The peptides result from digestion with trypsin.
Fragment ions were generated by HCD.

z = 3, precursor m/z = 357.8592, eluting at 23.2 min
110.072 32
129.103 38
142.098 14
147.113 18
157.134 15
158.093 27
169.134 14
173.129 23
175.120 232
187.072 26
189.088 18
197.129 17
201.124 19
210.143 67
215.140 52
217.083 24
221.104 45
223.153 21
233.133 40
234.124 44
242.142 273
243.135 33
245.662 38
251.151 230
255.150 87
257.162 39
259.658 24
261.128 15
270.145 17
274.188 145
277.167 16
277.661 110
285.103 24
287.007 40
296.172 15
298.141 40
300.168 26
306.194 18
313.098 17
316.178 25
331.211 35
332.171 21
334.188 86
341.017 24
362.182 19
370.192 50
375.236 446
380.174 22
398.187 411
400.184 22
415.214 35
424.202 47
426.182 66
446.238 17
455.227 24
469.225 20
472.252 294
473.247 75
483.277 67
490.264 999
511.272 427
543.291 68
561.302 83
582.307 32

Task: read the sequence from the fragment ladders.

The neutral mass of the precursor (m/z 357.8592, 3+) is 1070.556 Da.

y series, read from the C-terminus, starting from water plus a proton (19.018):
y1 175.120: +156.102 = R
y2 274.188: +99.068 = V
y3 375.236: +101.048 = T
y4 490.264: +115.028 = D
y5 561.302: +71.038 = A
Spacing between the final y ion and MH+: 510.26 = an unassigned stretch

From a start of one proton (1.007), the b ions read from the N-terminal end:
b2 251.151: +250.144 = possibly H + L/I (order not shown)
b3 398.187: +147.036 = M(+15.99)
b4 511.272: +113.085 = L/I
b5 582.307: +71.035 = A

So far the sequence reads [250.144]M[Oxidation]LADTVR, with masses in place of the unread parts. Any L could be I.

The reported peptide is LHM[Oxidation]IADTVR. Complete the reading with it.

LH accounts for the 250.144 gap (calc. 250.143).
Calculated mass 1070.554 Da; observed 1070.556 Da.

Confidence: 0.99
Peak assignments: 175.120 (y1 +R) | 274.188 (y2 +V) | 375.236 (y3 +T) | 490.264 (y4 +D) | 561.302 (y5 +A) | 251.151 (b2 +LH) | 398.187 (b3 +M[Oxidation]) | 511.272 (b4 +I) | 582.307 (b5 +A) | 158.093 (y1-NH3) | 257.162 (y2-NH3) | 472.252 (y4-H2O) | 543.291 (y5-H2O) | 334.188 (b3-CH4SO) | 380.174 (b3-H2O) | 223.153 (a2) | 370.192 (a3) | 483.277 (a4) | 173.129 (internal-TV-CO) | 187.072 (internal-AD) | 189.088 (internal-DT-CO) | 201.124 (internal-TV) | 217.083 (internal-DT) | 233.133 (internal-M[Oxidation]I-CO) | 261.128 (internal-M[Oxidation]I) | 285.103 (internal-HM[Oxidation]) | 469.225 (internal-HM[Oxidation]IA) | 110.072 (immonium H)